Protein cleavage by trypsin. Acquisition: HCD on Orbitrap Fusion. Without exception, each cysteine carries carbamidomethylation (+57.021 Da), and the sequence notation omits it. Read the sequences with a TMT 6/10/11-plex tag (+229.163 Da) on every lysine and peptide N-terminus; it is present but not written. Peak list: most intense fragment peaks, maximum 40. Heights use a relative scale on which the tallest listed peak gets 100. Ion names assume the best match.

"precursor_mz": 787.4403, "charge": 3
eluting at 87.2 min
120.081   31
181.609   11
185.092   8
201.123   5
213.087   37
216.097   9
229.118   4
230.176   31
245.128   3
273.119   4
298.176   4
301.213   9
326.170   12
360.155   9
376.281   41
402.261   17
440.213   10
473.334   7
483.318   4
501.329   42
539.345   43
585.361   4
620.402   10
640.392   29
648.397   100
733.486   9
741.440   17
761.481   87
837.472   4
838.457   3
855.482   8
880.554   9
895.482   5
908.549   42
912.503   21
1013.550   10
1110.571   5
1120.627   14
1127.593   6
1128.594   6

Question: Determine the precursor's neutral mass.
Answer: 2359.299 Da, obtained as 3 × (m/z − 1.00728).

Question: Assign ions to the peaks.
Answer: imm. F = 120.081, internal PD-28 = 185.092, internal TV = 201.123, internal PD = 213.087, internal NT = 216.097, internal DL = 229.118, internal FP = 245.128, internal NTG = 273.119, b1 = 301.213, internal PDL = 326.170, internal FPD = 360.155, y1 = 376.281, b2 = 402.261, a3 = 473.334, b3-18 = 483.318, b3 = 501.329, y2 = 539.345, a4 = 620.402, y3 = 640.392, b4 = 648.397, a5 = 733.486, y4 = 741.440, b5 = 761.481, y5-18 = 837.472, y5-17 = 838.457, y5 = 855.482, a6 = 880.554, y6-17 = 895.482, b6 = 908.549, y6 = 912.503, y7 = 1013.550, y8-17 = 1110.571, b8 = 1120.627, y8 = 1127.593, y8 13C = 1128.594

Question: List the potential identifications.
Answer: ATVFIFPDLNTGNTTYK
Assignment confidence: 0.99

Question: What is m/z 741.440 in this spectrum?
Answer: The signal at m/z 741.440 corresponds to y4, namely the last 4 residues (TTYK), charge 1+.